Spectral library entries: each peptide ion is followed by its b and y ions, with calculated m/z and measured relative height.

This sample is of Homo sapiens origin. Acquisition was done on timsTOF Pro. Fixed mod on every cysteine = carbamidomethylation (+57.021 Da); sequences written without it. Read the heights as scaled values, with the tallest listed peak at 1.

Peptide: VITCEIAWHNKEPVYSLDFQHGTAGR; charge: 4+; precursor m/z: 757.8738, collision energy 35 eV
{213.160, 0.29} = b2
{299.656, 0.32} = y6^2+
{303.178, 0.15} = y3
{314.207, 0.27} = b3
{363.686, 0.13} = y7^2+
{404.225, 0.17} = y4
{437.220, 0.27} = y8^2+
{461.247, 0.40} = y5
{494.733, 0.24} = y9^2+
{551.275, 0.25} = y10^2+
{594.791, 0.27} = y11^2+
{598.306, 1.00} = y6
{603.281, 0.22} = b5
{676.323, 0.22} = y12^2+
{676.843, 0.31} = b11^2+
{716.365, 0.19} = b6
{725.857, 0.14} = y13^2+
{726.364, 0.19} = y7
{741.364, 0.14} = b12^2+
{774.384, 0.27} = y14^2+
{787.402, 0.16} = b7
{838.905, 0.13} = y15^2+
{839.424, 0.22} = b14^2+
{873.433, 0.17} = y8
{959.974, 0.15} = y17^2+
{964.472, 0.19} = b16^2+
{988.460, 0.14} = y9
{1028.503, 0.35} = y18^2+
{1101.544, 0.03} = y10
{1121.543, 0.19} = y19^2+
{1152.062, 0.22} = b19^2+
{1188.576, 0.40} = y11
{1278.125, 0.16} = y22^2+
{1351.639, 0.20} = y12
{1352.678, 0.15} = b11
{1450.707, 0.08} = y13

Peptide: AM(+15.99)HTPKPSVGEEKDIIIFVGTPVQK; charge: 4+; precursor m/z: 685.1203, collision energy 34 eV
{275.171, 0.15} = y2
{356.139, 0.13} = b3
{374.240, 0.25} = y3
{457.186, 0.42} = b4
{471.293, 1.00} = y4
{483.247, 0.09} = b9^2+
{554.239, 0.26} = b5
{572.340, 0.24} = y5
{576.279, 0.17} = b11^2+
{629.362, 0.44} = y6
{682.334, 0.14} = b6
{704.848, 0.07} = b13^2+
{728.430, 0.16} = y7
{729.440, 0.13} = y13^2+
{762.362, 0.20} = b14^2+
{779.387, 0.04} = b7
{818.904, 0.24} = b15^2+
{858.483, 0.14} = y15^2+
{866.419, 0.17} = b8
{875.446, 0.09} = b16^2+
{875.499, 0.22} = y8
{931.988, 0.11} = b17^2+
{965.487, 0.09} = b9
{988.583, 0.17} = y9
{1005.522, 0.22} = b18^2+
{1022.509, 0.18} = b10
{1028.570, 0.15} = y19^2+
{1101.667, 0.06} = y10
{1151.551, 0.21} = b11
{1191.668, 0.13} = y22^2+
{1280.594, 0.11} = b12

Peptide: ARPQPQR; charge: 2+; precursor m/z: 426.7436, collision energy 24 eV
{325.198, 0.76} = b3
{400.230, 1.00} = y3
{453.257, 0.88} = b4
{528.289, 0.46} = y4
{550.310, 0.35} = b5
{625.342, 0.58} = y5
{678.368, 0.85} = b6